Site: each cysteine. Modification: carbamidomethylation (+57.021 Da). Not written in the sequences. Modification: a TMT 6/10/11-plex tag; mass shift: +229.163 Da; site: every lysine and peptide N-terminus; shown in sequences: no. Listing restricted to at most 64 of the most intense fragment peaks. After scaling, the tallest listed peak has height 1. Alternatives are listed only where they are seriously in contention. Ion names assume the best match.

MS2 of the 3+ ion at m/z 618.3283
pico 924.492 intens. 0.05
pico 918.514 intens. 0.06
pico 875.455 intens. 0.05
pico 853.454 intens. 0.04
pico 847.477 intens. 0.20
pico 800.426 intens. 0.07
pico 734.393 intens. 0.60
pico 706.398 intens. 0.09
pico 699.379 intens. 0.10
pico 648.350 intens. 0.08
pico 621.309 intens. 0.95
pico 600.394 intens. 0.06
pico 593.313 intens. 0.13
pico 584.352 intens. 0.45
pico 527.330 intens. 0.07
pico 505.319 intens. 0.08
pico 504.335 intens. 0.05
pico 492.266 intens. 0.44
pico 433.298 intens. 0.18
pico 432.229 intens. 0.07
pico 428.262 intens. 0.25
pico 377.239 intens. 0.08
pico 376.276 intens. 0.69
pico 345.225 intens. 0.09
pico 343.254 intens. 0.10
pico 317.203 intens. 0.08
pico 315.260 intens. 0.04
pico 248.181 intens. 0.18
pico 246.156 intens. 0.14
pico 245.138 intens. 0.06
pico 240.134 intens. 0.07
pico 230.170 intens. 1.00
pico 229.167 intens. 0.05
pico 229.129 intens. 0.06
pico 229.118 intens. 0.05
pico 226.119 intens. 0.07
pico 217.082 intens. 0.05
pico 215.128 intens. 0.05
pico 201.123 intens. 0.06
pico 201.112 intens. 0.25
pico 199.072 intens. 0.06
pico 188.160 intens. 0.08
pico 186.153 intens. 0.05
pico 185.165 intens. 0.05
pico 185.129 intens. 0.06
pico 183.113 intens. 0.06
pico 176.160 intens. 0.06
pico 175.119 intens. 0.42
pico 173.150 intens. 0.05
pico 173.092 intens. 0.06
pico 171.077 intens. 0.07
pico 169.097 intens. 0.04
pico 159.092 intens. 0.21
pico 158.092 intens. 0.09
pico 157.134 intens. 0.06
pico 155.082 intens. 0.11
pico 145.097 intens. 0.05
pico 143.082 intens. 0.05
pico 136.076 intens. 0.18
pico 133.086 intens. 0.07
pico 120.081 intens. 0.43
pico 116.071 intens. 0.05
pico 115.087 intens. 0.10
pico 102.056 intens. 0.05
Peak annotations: 175.119 y1; 246.156 y2; 345.225 y3; 648.350 y6; 377.239 b1; 492.266 b2; 621.309 b3; 734.393 b4; 847.477 b5; 918.514 b6; 158.092 y1-NH3; 229.129 y2-NH3; 428.262 y4-CH4SO; 527.330 y5-CH4SO; 584.352 y6-CH4SO; 699.379 y7-CH4SO; 800.426 y8-CH4SO; 593.313 a3; 706.398 a4; 102.056 imm(E); 120.081 imm(F); 230.170 intact tag
Sequence: FDEILAATDGVM[Oxidation]VAR (0.98)
PTMs: oxidation on M12

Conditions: The sample was obtained from Emiliania huxleyi. The protein sample was treated with trypsin for digestion. Spectra were acquired by HCD fragmentation; the instrument was Q Exactive HF.